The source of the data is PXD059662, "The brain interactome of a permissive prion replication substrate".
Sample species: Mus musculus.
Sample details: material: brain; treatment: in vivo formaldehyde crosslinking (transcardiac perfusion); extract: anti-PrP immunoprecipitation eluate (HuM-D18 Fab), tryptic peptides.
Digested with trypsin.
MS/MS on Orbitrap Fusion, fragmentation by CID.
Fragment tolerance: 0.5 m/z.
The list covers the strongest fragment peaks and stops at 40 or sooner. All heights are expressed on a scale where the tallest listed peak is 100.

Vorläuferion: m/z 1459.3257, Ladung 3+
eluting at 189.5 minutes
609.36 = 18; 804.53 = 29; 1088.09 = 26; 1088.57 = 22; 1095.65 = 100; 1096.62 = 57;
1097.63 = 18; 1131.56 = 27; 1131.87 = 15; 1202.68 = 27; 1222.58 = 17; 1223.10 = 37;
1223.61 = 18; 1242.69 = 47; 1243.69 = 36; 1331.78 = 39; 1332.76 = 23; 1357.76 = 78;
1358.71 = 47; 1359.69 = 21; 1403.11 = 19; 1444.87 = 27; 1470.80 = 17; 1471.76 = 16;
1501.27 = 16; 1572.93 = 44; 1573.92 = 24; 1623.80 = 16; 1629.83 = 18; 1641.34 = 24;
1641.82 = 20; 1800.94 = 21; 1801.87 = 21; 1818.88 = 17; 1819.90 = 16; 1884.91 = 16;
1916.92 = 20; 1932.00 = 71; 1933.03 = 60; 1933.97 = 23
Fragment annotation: 609.36 y5 | 804.53 b5 | 1095.65 y9 | 1096.62 y9 M+1 | 1131.56 b8 | 1202.68 b9 | 1242.69 y10 | 1243.69 y10 M+1 | 1331.78 b10 | 1332.76 b10 M+1 | 1357.76 y11 | 1358.71 y11 M+1 | 1403.11 b24^2+ | 1444.87 b11 | 1470.80 y12 | 1471.76 y12 M+1 | 1501.27 b26-H2O^2+ | 1641.34 b28^2+ | 1800.94 y16 | 1801.87 y16 M+1 | 1818.88 b31-H2O^2+
Shortlist:
1) [+304.2054]-SLGQNPTEAELQ[+0.9840]DMINEVDADGN[+0.9840]GTIDFPEFLTMMAR	less likely, 25%
2) [+304.2054]-SLGQNPTEAELQDMIN[+0.9840]EVDADGN[+0.9840]GTIDFPEFLTMMAR	less likely, 10%
3) [+304.2054]-SLGQNPTEAELQDMINEVDADGN[+0.9840]GTIDFPEFLTMMAR picked at isotope +1	less likely, 5%